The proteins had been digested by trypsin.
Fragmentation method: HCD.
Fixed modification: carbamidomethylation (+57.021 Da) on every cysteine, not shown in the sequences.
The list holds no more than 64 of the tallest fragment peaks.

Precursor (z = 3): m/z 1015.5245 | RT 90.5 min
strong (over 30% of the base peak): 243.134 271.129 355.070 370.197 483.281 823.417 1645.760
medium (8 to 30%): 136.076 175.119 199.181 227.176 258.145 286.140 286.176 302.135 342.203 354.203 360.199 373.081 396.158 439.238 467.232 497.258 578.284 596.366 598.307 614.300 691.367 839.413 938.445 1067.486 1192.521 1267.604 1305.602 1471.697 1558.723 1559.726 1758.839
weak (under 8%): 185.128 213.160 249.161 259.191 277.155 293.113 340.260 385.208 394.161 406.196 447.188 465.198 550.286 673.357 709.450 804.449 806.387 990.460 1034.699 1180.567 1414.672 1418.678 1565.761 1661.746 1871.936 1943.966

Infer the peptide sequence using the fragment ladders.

The precursor, m/z 1015.5245 with charge state 3+, has neutral mass 3043.552 Da.

Reading the y ions from the C-terminus, with water plus a proton (19.018) as the start:
y1 175.119: +156.101 = R
y3 360.199: +185.080 = a gap consistent with A + N, or G + Q
y4 497.258: +137.059 = H
y5 598.307: +101.049 = T
y7 823.417: +225.110 = a gap consistent with P + Q
y8 938.445: +115.028 = D
y9 1067.486: +129.041 = E
y10 1180.567: +113.081 = L/I
y11 1267.604: +87.037 = S
y12 1414.672: +147.068 = F
y13 1471.697: +57.025 = G
y14 1558.723: +87.026 = S
y15 1645.760: +87.037 = S
y16 1758.839: +113.079 = L/I
y17 1871.936: +113.097 = L/I
The whole peptide (MH+) lies 1172.62 above the last y ion, matching unidentified residues

b series, read from the N-terminus, beginning at a proton (1.007):
b 271.129: +270.122 = unidentified residues
b 370.197: +99.068 = V
b 483.281: +113.084 = L/I
b 596.366: +113.085 = L/I
b 709.450: +113.084 = L/I

The complement of y 1871.936 lies 464.18 from b 709.450: unidentified residues

These steps get as far as [270.122]VLLL[464.18]LLSSGFSLED[225.110]TH[185.080]R, leaving the gaps open. Leu and Ile weigh the same, so both are written L.

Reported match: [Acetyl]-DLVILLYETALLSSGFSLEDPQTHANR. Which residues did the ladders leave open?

270.122: [Acetyl]-DL, 270.122 by calculation
464.18: YETA, 464.191 by calculation
225.110: PQ, 225.111 by calculation
185.080: AN, 185.080 by calculation
Total: 3043.550 Da calculated, 3043.552 Da from the precursor.

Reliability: near certain, 99%
Annotated peaks: 271.129 -> b2; 243.134 -> a2; 823.417 -> y7; 370.197 -> b3; 1645.760 -> y15; 483.281 -> b4; 596.366 -> b5; 342.203 -> a3; 1758.839 -> y16; 227.176 -> int IL; 1267.604 -> y11; 136.076 -> imm. Y; 1559.726 -> y14 M+1; 1471.697 -> y13; 938.445 -> y8; 1558.723 -> y14; 1067.486 -> y9; 199.181 -> int IL-CO; 175.119 -> y1; 286.176 -> int TAL; 497.258 -> y4; 598.307 -> y5; 360.199 -> y3; 302.135 -> int ETA; 213.160 -> int LV; 1180.567 -> y10; 1871.936 -> y17; 709.450 -> b6; 185.128 -> int AL; 293.113 -> int YE; 394.161 -> int YET; 406.196 -> int LYE; 1414.672 -> y12; 465.198 -> int YETA; 340.260 -> int ILL; 806.387 -> y7-NH3; 249.161 -> int LY-CO; 277.155 -> int LY